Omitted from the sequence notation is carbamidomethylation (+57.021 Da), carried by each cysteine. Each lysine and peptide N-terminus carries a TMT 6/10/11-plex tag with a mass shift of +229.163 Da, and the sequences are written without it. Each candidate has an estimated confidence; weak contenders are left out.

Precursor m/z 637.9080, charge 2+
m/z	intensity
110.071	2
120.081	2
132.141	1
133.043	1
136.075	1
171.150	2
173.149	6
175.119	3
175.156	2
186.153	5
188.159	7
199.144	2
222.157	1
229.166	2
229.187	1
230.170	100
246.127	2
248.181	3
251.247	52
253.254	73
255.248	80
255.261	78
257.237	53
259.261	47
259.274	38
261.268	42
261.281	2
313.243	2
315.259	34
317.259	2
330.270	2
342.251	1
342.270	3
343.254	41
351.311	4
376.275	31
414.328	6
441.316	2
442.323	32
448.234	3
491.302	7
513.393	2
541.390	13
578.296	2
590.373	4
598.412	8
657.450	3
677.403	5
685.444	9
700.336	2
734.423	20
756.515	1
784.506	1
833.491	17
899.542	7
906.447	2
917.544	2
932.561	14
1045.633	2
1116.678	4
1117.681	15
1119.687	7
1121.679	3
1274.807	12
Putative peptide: IVVGSVDK (0.99)
Modifications: only the fixed ones
Theoretical neutral mass: 1273.8011 Da
Precursor error: +0.2 ppm
Backbone bonds with an ion: 7 of 7
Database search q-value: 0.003
Species: Mytilus galloprovincialis
Observed mass: 1273.801 Da
Peptide ends: one end was not made by the enzyme
Order not shown by the fragments: none
Annotation:
intact tag	230.170
a1	315.259
b1	343.254
y1	376.275
a2	414.328
b2	442.323
y2	491.302
a3	513.393
b3	541.390
y3	590.373
b4	598.412
a5	657.450
y4	677.403
b5	685.444
y5	734.423
a6	756.515
b6	784.506
y6	833.491
b7	899.542
y7	932.561
prec	1274.807

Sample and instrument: The material is from Mytilus galloprovincialis. Conditions of this sample: material: oocytes; multiplexed conditions: seawater control, DMSO 1.5 M, ethylene glycol 1.5 M, each cryoprotectant with flash freezing or monitored slow freezing; fraction: 5. Cleaved with trypsin. The instrument was LTQ Orbitrap Elite.